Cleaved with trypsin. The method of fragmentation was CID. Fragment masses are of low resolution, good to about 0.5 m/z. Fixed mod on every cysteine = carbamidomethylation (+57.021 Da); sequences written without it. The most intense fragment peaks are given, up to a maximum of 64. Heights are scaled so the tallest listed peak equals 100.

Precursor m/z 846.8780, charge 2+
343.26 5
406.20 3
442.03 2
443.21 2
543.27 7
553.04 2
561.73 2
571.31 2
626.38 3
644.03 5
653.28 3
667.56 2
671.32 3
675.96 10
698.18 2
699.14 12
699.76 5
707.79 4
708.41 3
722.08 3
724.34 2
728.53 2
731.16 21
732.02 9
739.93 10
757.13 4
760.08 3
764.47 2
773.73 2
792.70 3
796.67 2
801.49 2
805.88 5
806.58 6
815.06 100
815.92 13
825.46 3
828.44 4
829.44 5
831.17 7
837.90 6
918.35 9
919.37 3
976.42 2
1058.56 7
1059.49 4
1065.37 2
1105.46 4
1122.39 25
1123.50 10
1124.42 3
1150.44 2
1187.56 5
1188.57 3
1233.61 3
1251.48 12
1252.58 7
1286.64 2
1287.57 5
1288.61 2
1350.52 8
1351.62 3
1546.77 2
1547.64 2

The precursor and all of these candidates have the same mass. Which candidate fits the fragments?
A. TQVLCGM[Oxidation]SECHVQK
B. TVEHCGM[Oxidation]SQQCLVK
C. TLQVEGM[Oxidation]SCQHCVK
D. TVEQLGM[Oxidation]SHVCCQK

The answer is C, TLQVEGM[Oxidation]SCQHCVK. b and y ion matches: 9 for A, 7 for B, 23 for C and 9 for D.

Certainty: 99%
Marked peaks:
343.26,b3
406.20,y3
571.31,b5
626.38,y10 2+
653.28,y5-H2O
671.32,y5
675.96,y11 2+
739.93,y12 2+
837.90,precursor-H2O 2+
918.35,y7
919.37,y7 M+1
1065.37,y8
1105.46,y9-NH3
1122.39,y9
1123.50,y9 M+1
1150.44,b10
1251.48,y10
1252.58,y10 M+1
1287.57,b11
1288.61,b11 M+1
1350.52,y11
1351.62,y11 M+1